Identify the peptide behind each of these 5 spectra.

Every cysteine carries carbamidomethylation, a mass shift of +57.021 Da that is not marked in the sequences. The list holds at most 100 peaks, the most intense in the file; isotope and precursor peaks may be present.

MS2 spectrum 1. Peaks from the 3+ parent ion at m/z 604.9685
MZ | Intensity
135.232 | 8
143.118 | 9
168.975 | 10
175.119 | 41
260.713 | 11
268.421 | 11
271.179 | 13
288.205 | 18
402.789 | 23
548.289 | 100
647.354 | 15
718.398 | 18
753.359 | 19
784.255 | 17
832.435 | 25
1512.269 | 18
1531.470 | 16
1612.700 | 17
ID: GTHTEINLDNAVEMIR
Assignment confidence: very likely, 90%
Runners-up: none found
PTMs: none
Theoretical neutral mass: 1811.8836 Da
Bonds covered: 7 of 15
Species: Mus musculus
Measured neutral mass: 1811.884 Da
Ion assignments:
mz,ion
175.119,y1
271.179,y2-17
288.205,y2
548.289,y4
647.354,y5
718.398,y6
753.359,b7
832.435,y7

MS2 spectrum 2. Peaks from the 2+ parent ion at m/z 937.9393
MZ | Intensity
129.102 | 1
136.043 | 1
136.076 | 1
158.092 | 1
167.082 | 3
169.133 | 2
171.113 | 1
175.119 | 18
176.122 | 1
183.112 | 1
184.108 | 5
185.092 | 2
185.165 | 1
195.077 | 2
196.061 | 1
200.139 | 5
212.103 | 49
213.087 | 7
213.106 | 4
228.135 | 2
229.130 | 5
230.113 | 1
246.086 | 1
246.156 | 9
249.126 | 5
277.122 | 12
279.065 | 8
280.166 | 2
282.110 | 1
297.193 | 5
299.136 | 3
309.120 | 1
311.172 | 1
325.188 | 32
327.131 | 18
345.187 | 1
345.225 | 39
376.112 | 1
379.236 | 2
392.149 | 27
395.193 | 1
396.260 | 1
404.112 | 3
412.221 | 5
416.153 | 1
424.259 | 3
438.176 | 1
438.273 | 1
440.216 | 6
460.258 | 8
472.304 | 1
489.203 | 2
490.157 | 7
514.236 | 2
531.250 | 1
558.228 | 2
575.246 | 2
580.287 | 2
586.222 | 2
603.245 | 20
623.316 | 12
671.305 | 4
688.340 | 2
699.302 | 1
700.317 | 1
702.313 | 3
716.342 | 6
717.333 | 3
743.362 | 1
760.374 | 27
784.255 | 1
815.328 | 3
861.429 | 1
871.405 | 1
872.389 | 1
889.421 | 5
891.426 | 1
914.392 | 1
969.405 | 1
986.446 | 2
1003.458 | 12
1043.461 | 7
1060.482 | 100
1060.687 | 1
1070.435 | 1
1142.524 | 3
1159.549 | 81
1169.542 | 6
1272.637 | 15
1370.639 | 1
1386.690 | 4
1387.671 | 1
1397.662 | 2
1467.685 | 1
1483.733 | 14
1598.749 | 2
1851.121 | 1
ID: IM(diox)DPNIVGNEHYDVAR
Assignment confidence: very likely, 90%
Runners-up: none found
PTMs: dioxidation on M2
Theoretical neutral mass: 1873.8629 Da
Bonds covered: 13 of 15
Species: Mus musculus
Measured neutral mass: 1873.864 Da
Ion assignments:
mz,ion
136.076,immonium Y
158.092,y1-17
171.113,VA internal
175.119,y1
176.122,y1 isotope
184.108,PN-28 internal
185.092,DP-28 internal
200.139,NI-28 internal
212.103,PN internal
213.087,DP internal
213.106,PN internal isotope
228.135,NI internal
229.130,y2-17
246.156,y2
249.126,a2
277.122,b2
279.065,M(diox)D internal
325.188,PNI internal
327.131,DPN internal
345.225,y3
392.149,b3
424.259,PNIV internal
438.176,GNEH internal
440.216,DPNI internal
489.203,b4
586.222,b5-17
603.245,b5
623.316,y5
699.302,b6-17
760.374,y6
871.405,y7-18
872.389,y7-17
889.421,y7
1003.458,y8
1043.461,y9-17
1060.482,y9
1142.524,y10-17
1159.549,y10
1272.637,y11
1386.690,y12
1483.733,y13
1598.749,y14

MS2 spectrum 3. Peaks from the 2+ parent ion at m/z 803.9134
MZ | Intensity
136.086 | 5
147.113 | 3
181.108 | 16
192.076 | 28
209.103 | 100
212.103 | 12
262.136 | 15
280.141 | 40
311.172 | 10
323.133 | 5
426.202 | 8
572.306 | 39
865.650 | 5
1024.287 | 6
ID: AHAQSLVEAQPNVDK
Assignment confidence: very likely, 90%
Runners-up: none found
PTMs: none
Theoretical neutral mass: 1605.8111 Da
Bonds covered: 4 of 14
Species: Mus musculus
Measured neutral mass: 1605.812 Da
Ion assignments:
mz,ion
147.113,y1
181.108,a2
209.103,b2
212.103,PN internal
280.141,b3
311.172,PNV internal
426.202,EAQP internal
572.306,y5

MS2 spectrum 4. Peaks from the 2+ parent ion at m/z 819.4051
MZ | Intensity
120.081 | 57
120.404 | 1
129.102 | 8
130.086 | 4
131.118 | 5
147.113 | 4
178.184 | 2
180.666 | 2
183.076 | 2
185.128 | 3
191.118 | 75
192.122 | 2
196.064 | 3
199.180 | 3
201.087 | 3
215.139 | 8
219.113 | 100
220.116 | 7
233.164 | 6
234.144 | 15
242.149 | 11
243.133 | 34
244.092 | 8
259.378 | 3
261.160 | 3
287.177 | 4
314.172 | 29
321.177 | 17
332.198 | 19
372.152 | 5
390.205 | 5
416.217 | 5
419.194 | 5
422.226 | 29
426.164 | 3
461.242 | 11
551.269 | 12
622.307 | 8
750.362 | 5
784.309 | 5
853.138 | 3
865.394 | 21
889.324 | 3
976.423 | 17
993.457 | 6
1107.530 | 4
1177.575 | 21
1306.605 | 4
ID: AFLEALQN(deam)QAETSSK
Assignment confidence: near certain, 98%
Runners-up: none found
PTMs: deamidation on N8
Theoretical neutral mass: 1636.7944 Da
Bonds covered: 12 of 14
Species: Mus musculus
Measured neutral mass: 1636.796 Da
Ion assignments:
mz,ion
120.081,immonium F
129.102,y1-18
130.086,y1-17
147.113,y1
183.076,EA-18 internal
185.128,AL internal
191.118,a2
192.122,a2 isotope
201.087,EA internal
215.139,LE-28 internal
219.113,b2
220.116,b2 isotope
233.164,FL-28 internal
234.144,y2
242.149,LQ internal
243.133,LE internal
244.092,QN(deam) internal
261.160,FL internal
314.172,LEA internal
321.177,y3
332.198,b3
372.152,QN(deam)Q internal
390.205,FLE internal
422.226,y4
461.242,b4
551.269,y5
622.307,y6
750.362,y7
865.394,y8
976.423,y9-17
993.457,y9
1177.575,y11
1306.605,y12

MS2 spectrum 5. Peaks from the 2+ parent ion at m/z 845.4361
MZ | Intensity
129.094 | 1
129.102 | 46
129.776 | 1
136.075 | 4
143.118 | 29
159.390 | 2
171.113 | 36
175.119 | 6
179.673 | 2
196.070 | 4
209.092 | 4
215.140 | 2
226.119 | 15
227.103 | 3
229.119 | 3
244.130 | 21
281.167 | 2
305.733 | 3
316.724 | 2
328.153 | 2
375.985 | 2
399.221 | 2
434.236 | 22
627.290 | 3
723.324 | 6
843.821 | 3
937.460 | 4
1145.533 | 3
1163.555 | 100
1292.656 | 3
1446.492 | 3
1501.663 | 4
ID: AVLDKPETLSSDASTR
Assignment confidence: very likely, 90%
Runners-up: none found
PTMs: none
Theoretical neutral mass: 1688.8581 Da
Bonds covered: 7 of 15
Species: Mus musculus
Measured neutral mass: 1688.858 Da
Ion assignments:
mz,ion
143.118,a2
171.113,b2
175.119,y1
209.092,PE-18 internal
215.140,TL internal
227.103,PE internal
229.119,LD internal
244.130,DK internal
328.153,PET internal
399.221,b4
434.236,y4
723.324,y7
937.460,y9
1163.555,y11

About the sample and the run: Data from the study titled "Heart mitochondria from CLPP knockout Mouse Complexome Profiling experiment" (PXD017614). This one is from Mus musculus. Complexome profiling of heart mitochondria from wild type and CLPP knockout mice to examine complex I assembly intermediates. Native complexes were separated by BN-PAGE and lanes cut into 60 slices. Proteolysis: trypsin. Data were collected on Q Exactive. Fragment peaks have been charge-reduced to 1+ wherever their charge could be determined.